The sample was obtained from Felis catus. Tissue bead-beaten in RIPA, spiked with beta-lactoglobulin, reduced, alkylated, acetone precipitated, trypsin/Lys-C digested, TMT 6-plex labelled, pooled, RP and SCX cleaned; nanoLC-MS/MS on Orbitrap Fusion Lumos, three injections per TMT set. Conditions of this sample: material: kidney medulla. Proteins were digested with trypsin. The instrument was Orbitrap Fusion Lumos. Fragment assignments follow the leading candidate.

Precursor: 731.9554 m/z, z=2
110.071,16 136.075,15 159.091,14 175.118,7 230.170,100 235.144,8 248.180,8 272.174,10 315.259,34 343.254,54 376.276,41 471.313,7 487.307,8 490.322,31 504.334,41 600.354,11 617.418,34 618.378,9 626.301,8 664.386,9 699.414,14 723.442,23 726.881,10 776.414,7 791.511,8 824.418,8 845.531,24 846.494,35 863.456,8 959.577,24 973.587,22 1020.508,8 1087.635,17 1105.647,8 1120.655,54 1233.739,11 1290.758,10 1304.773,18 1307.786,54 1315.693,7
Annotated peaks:
m/z 376.276: y1 +K[TMT6plex]
m/z 504.334: y2 +Q
m/z 617.418: y3 +I
m/z 845.531: y5 +DI
m/z 973.587: y6 +Q
m/z 1120.655: y7 +F
m/z 343.254: b1 +[TMT6plex]-I
m/z 490.322: b2 +F
m/z 618.378: b3 +Q
m/z 846.494: b5 +DI
m/z 959.577: b6 +I
m/z 1087.635: b7 +Q
m/z 487.307: y2-17
m/z 315.259: a1
m/z 723.442: prec-17^2
m/z 230.170: cleaved tag
Likeliest peptide: [TMT6plex]-IFQDIIQK[TMT6plex]
Match probability: 99%
Alternative assignments: none
Calculated monoisotopic mass: 1461.8961 Da | Cleavages seen: 6 of 7 | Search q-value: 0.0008 | Organism: Felis catus | Neutral mass: 1461.896 Da | Stretches of unproven order: D4-I5